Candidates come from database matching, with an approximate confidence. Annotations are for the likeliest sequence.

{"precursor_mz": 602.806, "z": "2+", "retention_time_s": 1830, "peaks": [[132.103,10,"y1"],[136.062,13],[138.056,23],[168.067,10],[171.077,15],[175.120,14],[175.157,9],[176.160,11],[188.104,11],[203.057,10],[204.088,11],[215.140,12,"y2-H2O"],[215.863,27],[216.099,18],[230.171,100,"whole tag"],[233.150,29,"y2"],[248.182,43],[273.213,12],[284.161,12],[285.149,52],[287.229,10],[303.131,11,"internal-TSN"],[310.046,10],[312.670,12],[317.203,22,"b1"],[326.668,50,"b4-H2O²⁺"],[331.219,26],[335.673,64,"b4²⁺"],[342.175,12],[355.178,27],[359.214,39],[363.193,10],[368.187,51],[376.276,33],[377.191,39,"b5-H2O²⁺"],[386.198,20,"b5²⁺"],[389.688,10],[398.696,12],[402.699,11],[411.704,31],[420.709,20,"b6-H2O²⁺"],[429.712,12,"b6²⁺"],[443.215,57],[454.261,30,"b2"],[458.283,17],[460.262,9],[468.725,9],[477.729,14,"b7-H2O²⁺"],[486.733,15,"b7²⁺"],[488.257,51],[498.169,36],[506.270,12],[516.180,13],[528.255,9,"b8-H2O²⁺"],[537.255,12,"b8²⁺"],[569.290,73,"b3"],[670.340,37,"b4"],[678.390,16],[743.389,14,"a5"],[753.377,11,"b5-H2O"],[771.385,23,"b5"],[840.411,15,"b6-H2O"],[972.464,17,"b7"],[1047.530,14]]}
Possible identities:
- (tmt)-SHDTTSNTL	0.99
Calculated mass: 1203.5934 Da; Backbone bonds with an ion: 8 of 8; Protein match: Caveolae-associated protein 3 (CAVIN3, Q969G5); Residues: 70-78; Organism: Homo sapiens; Specificity: one end was not made by the enzyme; Order taken from the database: none

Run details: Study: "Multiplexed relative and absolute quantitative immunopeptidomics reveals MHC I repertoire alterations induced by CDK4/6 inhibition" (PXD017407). Sampled organism(s): Homo sapiens. MHC class I peptides immunoprecipitated with heavy-labelled hipMHC standards added, size-exclusion filtered, TMT 6-plex labelled, SP3 cleanup; C18 trap and analytical capillary column, Q Exactive HF-X. Sample conditions: strain: SK-MEL-28; material: cultured cells; extract: MHC class I immunoprecipitated peptides. For digestion, trypsin was used. Which fragmentation method? HCD.